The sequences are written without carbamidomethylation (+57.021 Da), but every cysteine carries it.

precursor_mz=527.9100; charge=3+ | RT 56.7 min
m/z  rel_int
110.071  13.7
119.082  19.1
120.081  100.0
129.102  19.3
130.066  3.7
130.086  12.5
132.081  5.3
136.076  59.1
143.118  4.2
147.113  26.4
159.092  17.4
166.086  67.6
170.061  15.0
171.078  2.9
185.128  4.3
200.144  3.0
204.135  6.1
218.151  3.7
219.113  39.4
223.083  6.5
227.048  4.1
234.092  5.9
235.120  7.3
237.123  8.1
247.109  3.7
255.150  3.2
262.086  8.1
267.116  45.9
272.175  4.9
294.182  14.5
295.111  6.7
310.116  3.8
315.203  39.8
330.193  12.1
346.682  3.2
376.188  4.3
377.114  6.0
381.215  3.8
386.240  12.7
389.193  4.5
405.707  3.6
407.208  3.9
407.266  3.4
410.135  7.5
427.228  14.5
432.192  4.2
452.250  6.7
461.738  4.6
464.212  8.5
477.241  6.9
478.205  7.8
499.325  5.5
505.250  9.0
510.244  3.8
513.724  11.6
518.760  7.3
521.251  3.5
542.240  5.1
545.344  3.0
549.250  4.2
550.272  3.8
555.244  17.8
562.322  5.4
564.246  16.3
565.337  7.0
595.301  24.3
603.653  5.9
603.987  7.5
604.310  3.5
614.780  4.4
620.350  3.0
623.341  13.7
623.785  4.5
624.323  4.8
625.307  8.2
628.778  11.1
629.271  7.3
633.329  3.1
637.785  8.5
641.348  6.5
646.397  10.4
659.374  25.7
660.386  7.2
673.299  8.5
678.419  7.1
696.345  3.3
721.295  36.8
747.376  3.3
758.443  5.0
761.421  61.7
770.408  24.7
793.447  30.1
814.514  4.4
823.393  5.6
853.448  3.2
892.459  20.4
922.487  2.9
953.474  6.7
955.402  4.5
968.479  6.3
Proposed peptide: YTFHGDPHATFAAF (99%)
Monoisotopic mass: 1580.7048 Da | Precursor error: +2.1 ppm | Matched intensity: 36% | Cleavages seen: 8 of 13 | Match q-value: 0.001 | Source protein: DnaJ homolog subfamily B member 4 (Dnajb4, Q9D832) | Position in protein: 88-101 | Specificity: one end was not made by the enzyme
Peaks accounted for:
120.081  imm F
166.086  y1
136.076  imm Y
219.113  y2-H2O
721.295  b6
555.244  b10-H2O++
564.246  b10++
110.071  imm H
513.724  b9++
628.778  b11-H2O++
673.299  b12++
637.785  b11++
625.307  PHATFA internal
237.123  y2
478.205  b8++
955.402  b8
549.250  b4
310.116  HGD internal
247.109  b2-H2O
521.251  a4

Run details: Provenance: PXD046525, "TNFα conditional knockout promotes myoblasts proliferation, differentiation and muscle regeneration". Taxon: Mus musculus. Recorded for this sample: material: primary myoblasts; genotype: floxed control (Tnf flox); time: 2 days differentiation; extract: cytoplasmic protein fraction. The sample was digested using trypsin. MS instrument: Orbitrap Exploris 480 | fragmentation: HCD.